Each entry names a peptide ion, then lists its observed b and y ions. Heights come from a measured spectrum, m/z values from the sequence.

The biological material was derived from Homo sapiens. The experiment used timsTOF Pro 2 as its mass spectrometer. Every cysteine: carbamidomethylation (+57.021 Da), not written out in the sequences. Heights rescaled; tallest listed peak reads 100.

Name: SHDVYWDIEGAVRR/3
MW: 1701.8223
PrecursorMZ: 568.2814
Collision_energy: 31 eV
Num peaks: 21
225.098 35 b2
279.677 96 y5(2+)
331.220 39 y2
340.125 35 b3
400.741 78 y7(2+)
439.194 54 b4
458.254 81 y8(2+)
551.294 51 y9(2+)
558.347 43 y5
602.257 25 b5
632.825 58 y10(2+)
682.359 100 y11(2+)
687.390 30 y6
739.873 83 y12(2+)
764.863 34 b13(2+)
788.336 30 b6
800.474 62 y7
808.402 30 y13(2+)
903.363 65 b7
915.501 25 y8
1101.580 34 y9

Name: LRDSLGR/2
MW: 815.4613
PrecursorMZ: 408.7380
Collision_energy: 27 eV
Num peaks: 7
385.219 49 b3
432.257 100 y4
472.251 55 b4
547.283 58 y5
585.336 59 b5
642.357 51 b6
703.385 86 y6

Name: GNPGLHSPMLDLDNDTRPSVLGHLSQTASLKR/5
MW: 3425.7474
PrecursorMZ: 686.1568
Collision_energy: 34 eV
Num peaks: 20
502.298 100 y9(2+)
503.330 100 y4
560.266 78 b11(2+)
570.828 66 y10(2+)
574.367 53 y5
576.289 62 b6
663.321 79 b7
675.415 34 y6
705.415 56 y13(2+)
797.457 41 y15(2+)
803.473 67 y7
890.505 57 y8
891.414 55 b9
1003.589 38 y9
1004.498 38 b10
1009.473 73 b19(2+)
1098.080 65 y20(2+)
1115.550 52 b21(2+)
1119.525 49 b11
1268.677 77 y23(2+)

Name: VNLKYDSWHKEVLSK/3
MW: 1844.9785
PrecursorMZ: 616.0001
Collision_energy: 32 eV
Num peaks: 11
234.145 85 y2
352.221 59 y6(2+)
557.306 38 y9(2+)
636.330 58 b10(2+)
696.351 100 y11(2+)
733.388 39 b6
760.399 25 y12(2+)
820.420 52 b7
873.962 75 y14(2+)
1006.499 26 b8
1026.573 40 y8

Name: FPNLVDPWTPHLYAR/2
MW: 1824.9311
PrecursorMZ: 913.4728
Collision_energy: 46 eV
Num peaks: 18
246.156 60 y2
359.171 58 b3
409.219 45 y3
472.255 32 b4
522.303 67 y4
571.324 100 b5
659.362 14 y5
686.351 73 b6
756.415 45 y6
857.463 30 y7
969.483 37 b8
1070.531 26 b9
1140.595 60 y9
1167.583 8 b10
1255.622 64 y10
1354.690 47 y11
1417.726 7 b12
1467.774 31 y12

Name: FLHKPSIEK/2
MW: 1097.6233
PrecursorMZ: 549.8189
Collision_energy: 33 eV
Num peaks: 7
398.219 86 b3
526.314 100 b4
573.324 95 y5
701.419 59 y6
838.478 77 y7
951.562 92 y8
952.525 37 b8

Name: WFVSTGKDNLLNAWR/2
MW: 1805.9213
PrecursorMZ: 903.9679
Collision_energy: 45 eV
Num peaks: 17
334.155 53 b2
546.278 64 y4
659.362 84 y5
678.325 64 b6
772.446 95 y6
806.420 58 b7
886.489 68 y7
921.446 30 b8
1001.516 26 y8
1035.489 100 b9
1129.611 58 y9
1148.573 100 b10
1186.633 99 y10
1287.680 58 y11
1374.712 54 y12
1375.700 86 b12
1473.781 58 y13

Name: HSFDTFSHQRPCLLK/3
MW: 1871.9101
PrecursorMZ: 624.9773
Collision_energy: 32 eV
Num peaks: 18
260.197 100 y2
487.194 85 b4
544.233 72 b9(2+)
569.811 52 y9(2+)
588.241 92 b5
622.284 95 b10(2+)
630.364 67 y5
693.869 84 y11(2+)
735.310 69 b6
750.826 61 b12(2+)
751.383 85 y12(2+)
786.465 60 y6
822.342 45 b7
824.917 57 y13(2+)
868.433 54 y14(2+)
914.524 69 y7
1051.583 71 y8
1138.615 22 y9

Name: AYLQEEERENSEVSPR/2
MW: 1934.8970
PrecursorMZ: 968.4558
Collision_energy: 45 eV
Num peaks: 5
458.272 100 y4
476.250 29 b4
788.390 36 y7
863.378 67 b7
917.432 56 y8

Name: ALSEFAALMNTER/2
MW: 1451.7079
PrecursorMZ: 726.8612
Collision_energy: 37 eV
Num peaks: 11
519.252 37 y4
548.271 66 b5
619.309 52 b6
650.293 60 y5
690.346 55 b7
763.377 100 y6
834.414 39 y7
905.451 77 y8
1052.519 54 y9
1181.562 45 y10
1268.594 53 y11

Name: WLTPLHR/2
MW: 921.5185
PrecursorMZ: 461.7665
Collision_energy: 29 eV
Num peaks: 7
300.171 35 b2
312.178 41 y2
401.218 30 b3
425.262 95 y3
522.315 37 y4
623.362 100 y5
736.446 33 y6

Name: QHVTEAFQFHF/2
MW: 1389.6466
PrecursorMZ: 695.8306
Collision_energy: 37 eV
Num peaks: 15
266.125 88 b2
303.145 77 y2
365.193 71 b3
450.214 13 y3
578.272 100 y4
595.283 74 b5
666.321 12 b6
725.341 91 y5
796.378 77 y6
813.389 86 b7
925.420 65 y7
941.448 55 b8
1026.468 69 y8
1088.516 79 b9
1125.536 46 y9

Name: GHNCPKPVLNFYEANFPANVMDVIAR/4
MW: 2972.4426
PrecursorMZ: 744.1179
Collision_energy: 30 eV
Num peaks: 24
246.156 46 y2
458.309 44 y4
469.161 46 b4
543.292 100 y10(2+)
559.282 48 b10(2+)
573.336 42 y5
616.826 53 y11(2+)
632.816 68 b11(2+)
694.309 48 b6
704.376 48 y6
714.348 69 b12(2+)
778.869 64 b13(2+)
803.444 26 y7
814.388 66 b14(2+)
871.409 62 b15(2+)
917.487 51 y8
944.944 64 b16(2+)
988.524 36 y9
1028.989 65 b18(2+)
1085.577 38 y10
1086.010 30 b19(2+)
1117.557 81 b10
1135.544 43 b20(2+)
1232.646 68 y11